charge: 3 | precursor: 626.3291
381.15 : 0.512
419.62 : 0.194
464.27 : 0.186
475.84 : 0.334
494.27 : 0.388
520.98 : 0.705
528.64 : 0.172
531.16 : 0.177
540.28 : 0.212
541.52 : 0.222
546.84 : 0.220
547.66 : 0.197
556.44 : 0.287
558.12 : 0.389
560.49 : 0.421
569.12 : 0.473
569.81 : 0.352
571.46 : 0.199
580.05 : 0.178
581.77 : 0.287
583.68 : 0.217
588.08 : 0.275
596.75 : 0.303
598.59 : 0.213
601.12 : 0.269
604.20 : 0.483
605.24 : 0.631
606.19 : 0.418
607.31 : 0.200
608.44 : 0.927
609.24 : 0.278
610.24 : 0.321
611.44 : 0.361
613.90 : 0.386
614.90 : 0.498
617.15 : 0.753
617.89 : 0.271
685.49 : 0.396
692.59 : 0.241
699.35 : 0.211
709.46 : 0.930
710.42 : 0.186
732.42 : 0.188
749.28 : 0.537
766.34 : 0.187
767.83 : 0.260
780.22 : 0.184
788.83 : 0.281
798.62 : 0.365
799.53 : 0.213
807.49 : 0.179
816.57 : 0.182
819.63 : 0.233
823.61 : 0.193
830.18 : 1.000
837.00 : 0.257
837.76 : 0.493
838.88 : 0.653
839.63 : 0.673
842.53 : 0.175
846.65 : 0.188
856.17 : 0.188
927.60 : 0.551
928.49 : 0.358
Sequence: TVQNLEIELQSQLSM(+15.99)K, very strong
PTMs: oxidation on M15
Molecular formula: C79H137N21O29S
Theoretical neutral mass: 1875.9612 Da
Precursor mass error: +2.3 ppm
Intensity explained: 31%
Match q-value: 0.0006
Precursor neutral mass: 1875.965 Da
Fragment annotation: y(3) = 381.15; b(8)^2+ = 464.27; y(8)^2+ = 475.84; y(4) = 494.27; b(9)^2+ = 520.98; y(9)^2+ = 540.28; b(5) = 556.44; b(6) = 685.49; b(12)^2+ = 692.59; y(6) = 709.46; y(6) M+1 = 710.42; b(13)^2+ = 749.28; b(7) = 798.62; b(7) M+1 = 799.53; y(7) = 837.76; b(8) = 927.60; b(8) M+1 = 928.49

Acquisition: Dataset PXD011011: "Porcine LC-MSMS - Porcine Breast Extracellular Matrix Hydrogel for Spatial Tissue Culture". Organism(s): Sus scrofa domesticus. Proteomic characterisation of the extracellular matrix extracted from decellularised porcine breast fatty tissue, used to make hydrogels and porous scaffolds for spatial culture of human breast cells. Decellularisation with detergents (conventional method versus a modified method) was followed by protein extraction with a urea/thiourea gradient and LC-MS/MS identification. The sample: material: decellularized breast fatty tissue extracellular matrix. Protein cleavage by trypsin. Mass spectrometer: LTQ Orbitrap Elite. Fragments were measured at unit resolution, so match them within 0.5 m/z.